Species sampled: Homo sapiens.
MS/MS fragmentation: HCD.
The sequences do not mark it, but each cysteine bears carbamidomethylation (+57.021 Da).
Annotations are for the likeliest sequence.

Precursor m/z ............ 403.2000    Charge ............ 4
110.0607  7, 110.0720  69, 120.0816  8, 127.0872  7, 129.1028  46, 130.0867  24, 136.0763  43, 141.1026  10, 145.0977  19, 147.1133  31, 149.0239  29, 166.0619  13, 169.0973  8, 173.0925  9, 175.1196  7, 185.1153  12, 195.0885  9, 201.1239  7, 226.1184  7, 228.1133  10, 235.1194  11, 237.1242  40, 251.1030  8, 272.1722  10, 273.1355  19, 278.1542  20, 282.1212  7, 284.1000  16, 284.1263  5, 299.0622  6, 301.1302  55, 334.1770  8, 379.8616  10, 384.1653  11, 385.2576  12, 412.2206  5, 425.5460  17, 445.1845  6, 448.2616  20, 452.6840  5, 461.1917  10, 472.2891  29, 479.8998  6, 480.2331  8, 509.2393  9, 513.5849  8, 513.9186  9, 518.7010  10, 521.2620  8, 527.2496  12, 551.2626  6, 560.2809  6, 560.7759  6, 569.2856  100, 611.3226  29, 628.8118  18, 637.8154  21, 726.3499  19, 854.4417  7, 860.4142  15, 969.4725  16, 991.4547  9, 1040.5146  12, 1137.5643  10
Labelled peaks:
- y1 +K, 147.1133
- y2 +M, 278.1542
- y4 +GL, 448.2616
- y5 +Y, 611.3226
- y6 +D, 726.3499
- y7 +K, 854.4417
- y8 +D, 969.4725
- y9 +A, 1040.5146
- y10 +P, 1137.5643
- y10^2+, 569.2856
- y10^3+, 379.8616
- y11^2+ +H, 637.8154
- y11^3+, 425.5460
- y12^3+ +Y, 479.8998
- y13^3+ +T, 513.5849
- b2 +AT, 173.0925
- y1-H2O, 129.1028
- y1-NH3, 130.0867
- y10-H2O^2+, 560.2809
- y10-NH3^2+, 560.7759
- y11-H2O^2+, 628.8118
- a2, 145.0977
- internal PA-CO, 141.1026
- internal PA, 169.0973
- internal HP, 235.1194
- internal YH-CO, 273.1355
- internal PAD, 284.1263
- internal YH, 301.1302
- internal YGL, 334.1770
- internal PADK, 412.2206
- internal PADKD, 527.2496
- imm. H, 110.0720
- imm. Y, 136.0763
- y12^3+ isotope, 480.2331
- y13^3+ isotope, 513.9186
Candidate peptides:
1) ATYHPADKDYGLMK | near certain
Calculated monoisotopic mass: 1608.7606 Da | Cleavages seen: 12 of 13 | Protein's organism: Homo sapiens | Observed mass: 1608.771 Da | Residues whose order the peaks leave open: G11-L12